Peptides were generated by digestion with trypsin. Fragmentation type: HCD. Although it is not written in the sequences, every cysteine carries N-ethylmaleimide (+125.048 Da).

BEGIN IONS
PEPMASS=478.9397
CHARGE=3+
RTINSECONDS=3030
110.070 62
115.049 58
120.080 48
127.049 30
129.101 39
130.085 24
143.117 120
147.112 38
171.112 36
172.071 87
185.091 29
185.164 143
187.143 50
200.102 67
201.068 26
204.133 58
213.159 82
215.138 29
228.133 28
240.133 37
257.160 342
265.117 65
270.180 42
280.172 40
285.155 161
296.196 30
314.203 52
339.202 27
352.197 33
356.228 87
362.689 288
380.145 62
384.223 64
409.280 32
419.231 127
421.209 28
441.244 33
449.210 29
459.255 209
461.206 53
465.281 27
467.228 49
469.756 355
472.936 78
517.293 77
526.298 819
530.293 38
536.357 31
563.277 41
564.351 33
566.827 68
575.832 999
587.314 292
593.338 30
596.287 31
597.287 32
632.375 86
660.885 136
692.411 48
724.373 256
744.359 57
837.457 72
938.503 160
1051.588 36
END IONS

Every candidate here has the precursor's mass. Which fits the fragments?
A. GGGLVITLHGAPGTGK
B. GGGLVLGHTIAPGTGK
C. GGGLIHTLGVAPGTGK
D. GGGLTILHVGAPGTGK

Answer: A

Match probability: 0.99
Ions assigned: imm(H) = 110.070; b2+ = 115.049; y1-H2O+ = 129.101; y1-NH3+ = 130.085; int GL-CO = 143.117; y1+ = 147.112; int GL = 171.112; b3+ = 172.071; int LV-CO = 185.164; int IT-CO = 187.143; y2+ = 204.133; int LV = 213.159; int IT = 215.138; int GGL = 228.133; a4+ = 257.160; int GLV = 270.180; b4+ = 285.155; int TLH = 352.197; a5+ = 356.228; y8++ = 362.689; b5+ = 384.223; y9++ = 419.231; y5-H2O+ = 441.244; y5+ = 459.255; int ITLH = 465.281; y10++ = 469.756; parent-H2O+++ = 472.936; y11-H2O++ = 517.293; y11++ = 526.298; y6+ = 530.293; y12-H2O++ = 566.827; y12++ = 575.832; y7+ = 587.314; y13++ = 632.375; y14++ = 660.885; y8+ = 724.373; y9+ = 837.457; y10+ = 938.503; y11+ = 1051.588